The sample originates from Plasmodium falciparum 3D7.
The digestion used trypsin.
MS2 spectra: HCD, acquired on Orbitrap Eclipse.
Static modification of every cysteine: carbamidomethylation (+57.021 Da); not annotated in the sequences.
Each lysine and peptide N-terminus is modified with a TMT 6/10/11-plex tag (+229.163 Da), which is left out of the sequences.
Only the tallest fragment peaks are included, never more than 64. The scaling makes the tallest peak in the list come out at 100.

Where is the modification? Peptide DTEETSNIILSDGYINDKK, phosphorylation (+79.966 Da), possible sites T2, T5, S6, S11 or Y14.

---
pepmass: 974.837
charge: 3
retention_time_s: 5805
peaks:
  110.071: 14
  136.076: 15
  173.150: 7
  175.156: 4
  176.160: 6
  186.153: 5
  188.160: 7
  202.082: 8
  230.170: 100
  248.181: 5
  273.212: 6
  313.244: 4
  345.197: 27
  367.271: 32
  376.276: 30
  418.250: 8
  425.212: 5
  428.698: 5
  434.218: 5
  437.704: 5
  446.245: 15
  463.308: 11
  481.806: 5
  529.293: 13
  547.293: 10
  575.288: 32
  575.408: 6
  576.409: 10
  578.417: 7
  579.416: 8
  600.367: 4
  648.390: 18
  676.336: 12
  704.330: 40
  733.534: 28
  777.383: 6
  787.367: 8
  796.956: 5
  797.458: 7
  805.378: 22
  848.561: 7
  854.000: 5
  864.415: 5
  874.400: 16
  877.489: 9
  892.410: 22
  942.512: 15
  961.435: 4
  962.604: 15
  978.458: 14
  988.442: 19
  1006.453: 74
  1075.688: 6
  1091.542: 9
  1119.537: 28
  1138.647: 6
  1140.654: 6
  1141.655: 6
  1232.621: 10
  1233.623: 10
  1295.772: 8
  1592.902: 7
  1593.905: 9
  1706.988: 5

It is S11, and not Y14, that fits y7++ at 648.390 and y7 at 1295.772. b6 at 892.410, b7 at 1006.453 and b8 at 1119.537: consistent with S11, not with S6. Ion evidence (b6 at 892.410, b7 at 1006.453 and b8 at 1119.537) fits S11, not T5. site: S11 | peptide: DTEETSNIILS[Phospho]DGYINDKK.

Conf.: 99%
Ion assignments: cleaved tag 230.170, b7 1006.453, b4 704.330, b3 575.288, y2++ 367.271, y1 376.276, b8 1119.537, y2 733.534, b1 345.197, b6 892.410, b5 805.378, b7-H2O 988.442, y7++ 648.390, b6-H2O 874.400, imm(Y) 136.076, b2 446.245, y4 962.604, a7 978.458, a4 676.336, b9 13C 1233.623, a3 547.293, b9 1232.621, a8 1091.542, y10-H3PO4 13C 1593.905, b5-H2O 787.367, internal-SN 202.082, a2 418.250, y7 1295.772, y10-H3PO4 1592.902, y10-H3PO4++ 13C 797.458, y3 848.561, y5 1075.688, a5 777.383, a6 864.415, y4++ 481.806, y10-H3PO4++ 796.956